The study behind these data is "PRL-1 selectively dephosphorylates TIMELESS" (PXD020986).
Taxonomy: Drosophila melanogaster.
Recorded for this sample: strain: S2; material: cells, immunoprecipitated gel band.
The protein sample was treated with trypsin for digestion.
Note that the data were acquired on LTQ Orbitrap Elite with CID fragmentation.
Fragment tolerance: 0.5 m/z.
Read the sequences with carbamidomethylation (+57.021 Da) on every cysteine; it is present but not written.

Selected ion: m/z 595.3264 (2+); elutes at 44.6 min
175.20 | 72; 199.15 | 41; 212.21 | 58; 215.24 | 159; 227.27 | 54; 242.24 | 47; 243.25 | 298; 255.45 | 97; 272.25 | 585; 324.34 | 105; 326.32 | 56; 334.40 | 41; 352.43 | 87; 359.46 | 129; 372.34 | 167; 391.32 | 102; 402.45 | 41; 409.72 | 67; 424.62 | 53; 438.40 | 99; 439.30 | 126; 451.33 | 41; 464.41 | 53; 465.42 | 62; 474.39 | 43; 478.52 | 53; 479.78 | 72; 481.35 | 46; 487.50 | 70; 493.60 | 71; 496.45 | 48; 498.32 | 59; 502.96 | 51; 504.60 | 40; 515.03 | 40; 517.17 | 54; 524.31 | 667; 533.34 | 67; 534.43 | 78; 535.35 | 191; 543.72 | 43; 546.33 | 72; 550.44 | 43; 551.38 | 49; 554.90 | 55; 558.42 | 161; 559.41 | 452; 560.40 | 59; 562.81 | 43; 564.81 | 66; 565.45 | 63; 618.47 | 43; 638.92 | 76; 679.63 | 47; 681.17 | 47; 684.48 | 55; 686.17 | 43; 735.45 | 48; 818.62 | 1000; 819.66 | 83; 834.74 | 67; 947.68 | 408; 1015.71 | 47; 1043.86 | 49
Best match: LEEPYAQLVK
Match confidence: very strong
Next best: none
Matched intensity: 35% | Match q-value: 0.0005 | Taxon: Drosophila melanogaster | Residues whose order the peaks leave open: L1-E2, P4-Y5, L8-K10
Peak labels:
a2: 215.24
b2: 243.25
y3: 359.46
b3: 372.34
b4-18: 451.33
y8^2+: 474.39
y4: 487.50
y5: 558.42
y7: 818.62
y7 M+1: 819.66
y8: 947.68
a9: 1015.71